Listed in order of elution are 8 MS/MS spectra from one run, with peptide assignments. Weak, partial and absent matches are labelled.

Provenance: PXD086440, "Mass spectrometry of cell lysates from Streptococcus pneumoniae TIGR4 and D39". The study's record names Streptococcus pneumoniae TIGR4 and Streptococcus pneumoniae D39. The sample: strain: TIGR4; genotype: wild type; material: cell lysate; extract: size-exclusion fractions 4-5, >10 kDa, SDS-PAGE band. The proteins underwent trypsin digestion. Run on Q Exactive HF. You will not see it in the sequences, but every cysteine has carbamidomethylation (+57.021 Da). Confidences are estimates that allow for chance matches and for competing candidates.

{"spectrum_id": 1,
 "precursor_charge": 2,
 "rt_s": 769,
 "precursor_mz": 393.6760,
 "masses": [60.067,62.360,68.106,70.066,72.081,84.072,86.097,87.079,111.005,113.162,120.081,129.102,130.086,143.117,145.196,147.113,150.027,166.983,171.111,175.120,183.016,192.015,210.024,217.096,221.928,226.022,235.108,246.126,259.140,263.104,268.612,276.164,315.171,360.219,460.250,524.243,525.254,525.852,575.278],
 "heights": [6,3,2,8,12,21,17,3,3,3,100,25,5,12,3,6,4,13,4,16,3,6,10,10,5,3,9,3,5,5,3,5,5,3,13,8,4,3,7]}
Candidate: not identified
Observed mass: 785.337 Da

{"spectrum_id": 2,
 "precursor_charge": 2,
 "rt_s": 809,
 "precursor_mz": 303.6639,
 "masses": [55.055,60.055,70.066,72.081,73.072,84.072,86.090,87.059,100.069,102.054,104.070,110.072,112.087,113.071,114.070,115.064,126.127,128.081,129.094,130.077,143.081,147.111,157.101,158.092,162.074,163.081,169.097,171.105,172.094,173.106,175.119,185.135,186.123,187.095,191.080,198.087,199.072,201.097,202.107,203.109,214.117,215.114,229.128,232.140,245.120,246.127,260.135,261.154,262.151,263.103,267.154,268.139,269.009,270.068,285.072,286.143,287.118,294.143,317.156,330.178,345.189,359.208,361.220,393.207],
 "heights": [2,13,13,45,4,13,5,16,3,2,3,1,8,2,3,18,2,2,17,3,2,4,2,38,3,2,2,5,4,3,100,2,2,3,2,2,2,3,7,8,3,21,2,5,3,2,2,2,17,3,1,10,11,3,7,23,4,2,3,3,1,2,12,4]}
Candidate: unidentified
Observed mass: 605.313 Da

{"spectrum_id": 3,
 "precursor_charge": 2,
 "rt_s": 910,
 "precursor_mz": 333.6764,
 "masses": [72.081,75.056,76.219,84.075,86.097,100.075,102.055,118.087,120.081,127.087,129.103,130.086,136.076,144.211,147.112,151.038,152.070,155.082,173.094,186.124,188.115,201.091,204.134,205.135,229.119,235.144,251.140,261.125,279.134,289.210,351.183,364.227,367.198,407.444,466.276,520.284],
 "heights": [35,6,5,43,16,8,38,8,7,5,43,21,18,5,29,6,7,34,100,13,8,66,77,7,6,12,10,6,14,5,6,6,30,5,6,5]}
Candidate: no confident match
Observed mass: 665.338 Da

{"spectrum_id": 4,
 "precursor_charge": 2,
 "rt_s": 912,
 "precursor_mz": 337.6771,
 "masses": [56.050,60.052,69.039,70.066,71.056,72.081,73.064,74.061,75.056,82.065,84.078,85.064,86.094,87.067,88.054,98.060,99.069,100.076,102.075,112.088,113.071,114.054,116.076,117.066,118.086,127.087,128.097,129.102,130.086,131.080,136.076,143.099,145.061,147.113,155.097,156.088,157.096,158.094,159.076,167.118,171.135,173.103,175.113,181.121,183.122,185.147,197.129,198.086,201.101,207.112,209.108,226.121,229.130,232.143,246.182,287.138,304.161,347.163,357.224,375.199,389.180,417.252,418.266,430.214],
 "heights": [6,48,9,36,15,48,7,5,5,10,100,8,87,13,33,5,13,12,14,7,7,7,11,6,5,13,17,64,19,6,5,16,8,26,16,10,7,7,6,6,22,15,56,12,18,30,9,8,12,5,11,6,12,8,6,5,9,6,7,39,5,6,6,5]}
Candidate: unassigned
Observed mass: 673.340 Da

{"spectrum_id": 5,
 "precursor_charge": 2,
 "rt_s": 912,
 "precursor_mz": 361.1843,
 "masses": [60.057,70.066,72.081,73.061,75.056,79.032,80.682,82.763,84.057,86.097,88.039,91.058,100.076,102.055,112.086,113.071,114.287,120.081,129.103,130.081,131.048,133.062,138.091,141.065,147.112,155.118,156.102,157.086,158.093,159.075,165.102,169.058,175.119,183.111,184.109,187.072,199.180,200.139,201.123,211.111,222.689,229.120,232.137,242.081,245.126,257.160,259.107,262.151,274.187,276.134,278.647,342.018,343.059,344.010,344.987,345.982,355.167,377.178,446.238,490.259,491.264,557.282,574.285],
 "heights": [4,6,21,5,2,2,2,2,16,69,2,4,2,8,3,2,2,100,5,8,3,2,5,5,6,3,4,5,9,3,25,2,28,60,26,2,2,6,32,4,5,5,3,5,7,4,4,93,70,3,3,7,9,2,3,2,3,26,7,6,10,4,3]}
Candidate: unknown
Observed mass: 720.354 Da

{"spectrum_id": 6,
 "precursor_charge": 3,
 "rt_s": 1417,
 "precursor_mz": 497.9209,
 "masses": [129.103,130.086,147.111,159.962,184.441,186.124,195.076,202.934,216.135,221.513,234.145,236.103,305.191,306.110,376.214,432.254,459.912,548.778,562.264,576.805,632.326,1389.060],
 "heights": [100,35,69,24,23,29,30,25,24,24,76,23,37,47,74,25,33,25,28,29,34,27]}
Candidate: unknown
Observed mass: 1490.741 Da

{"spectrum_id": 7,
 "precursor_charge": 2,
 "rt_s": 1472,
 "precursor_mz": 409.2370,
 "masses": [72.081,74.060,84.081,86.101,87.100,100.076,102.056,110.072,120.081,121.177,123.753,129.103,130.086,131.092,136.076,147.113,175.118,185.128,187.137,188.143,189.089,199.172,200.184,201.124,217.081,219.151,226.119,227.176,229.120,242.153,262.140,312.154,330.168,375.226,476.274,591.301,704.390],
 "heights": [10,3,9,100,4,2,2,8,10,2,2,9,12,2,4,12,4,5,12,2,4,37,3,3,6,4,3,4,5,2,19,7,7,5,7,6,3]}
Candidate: LLDTLDK, 0.95
Elemental formula: C36H64N8O13; Error: +0.2 ppm; Bonds covered: 6 of 6; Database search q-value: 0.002; Species: Streptococcus pneumoniae; Observed mass: 816.459 Da
Peak identities:
- 74.060: T immonium
- 84.081: K-NH3 immonium
- 129.103: y1-H2O
- 130.086: y1-NH3
- 147.113: y1
- 227.176: b2
- 262.140: y2
- 375.226: y3
- 476.274: y4
- 591.301: y5
- 704.390: y6

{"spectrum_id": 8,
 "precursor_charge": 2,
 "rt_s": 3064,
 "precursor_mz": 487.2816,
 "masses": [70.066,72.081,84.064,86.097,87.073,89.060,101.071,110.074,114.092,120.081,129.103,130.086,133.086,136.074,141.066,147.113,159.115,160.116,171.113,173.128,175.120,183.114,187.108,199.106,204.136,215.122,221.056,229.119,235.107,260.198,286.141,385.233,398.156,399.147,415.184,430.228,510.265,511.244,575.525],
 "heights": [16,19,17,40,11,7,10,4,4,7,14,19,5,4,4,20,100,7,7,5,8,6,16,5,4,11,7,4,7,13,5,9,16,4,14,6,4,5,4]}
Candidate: no confident match
Observed mass: 972.549 Da